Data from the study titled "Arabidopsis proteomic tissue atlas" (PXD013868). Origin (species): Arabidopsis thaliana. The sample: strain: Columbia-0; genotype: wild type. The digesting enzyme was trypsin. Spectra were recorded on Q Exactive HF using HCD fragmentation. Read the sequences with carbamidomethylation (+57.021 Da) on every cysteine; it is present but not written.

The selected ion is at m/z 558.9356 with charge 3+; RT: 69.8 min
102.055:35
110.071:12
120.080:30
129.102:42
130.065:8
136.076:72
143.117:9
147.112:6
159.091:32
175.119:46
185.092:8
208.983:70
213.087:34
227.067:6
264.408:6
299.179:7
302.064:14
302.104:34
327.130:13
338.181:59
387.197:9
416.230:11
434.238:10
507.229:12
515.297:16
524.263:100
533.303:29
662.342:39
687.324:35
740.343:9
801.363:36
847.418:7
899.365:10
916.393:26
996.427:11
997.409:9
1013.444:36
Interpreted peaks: y(1) +R = 175.119 | y(2) +Y = 338.181 | y(3) +W = 524.263 | y(4) +Y = 687.324 | y(5) +N = 801.363 | y(6) +D = 916.393 | y(7) +P = 1013.444 | y(7)^2+ = 507.229 | b(4) = 434.238 | b(5) +V = 533.303 | b(6) +E = 662.342 | y(6)-NH3 = 899.365 | y(7)-NH3 = 996.427 | b(4)-H2O = 416.230 | b(5)-H2O = 515.297 | internal PD-CO = 185.092 | internal PD = 213.087 | internal PDN = 327.130 | immonium E = 102.055 | immonium F = 120.080 | immonium Y = 136.076 | immonium W = 159.091
Possible sequences: {"KFGTVEPDNYWYR": "99%"}
Mods: none
Molecular formula: C79H107N19O22
Theoretical neutral mass: 1673.7838 Da
Precursor error: +0.7 ppm
Explained intensity: 74%
Bond coverage: 9 of 12
Stretches of unproven order: K1-T4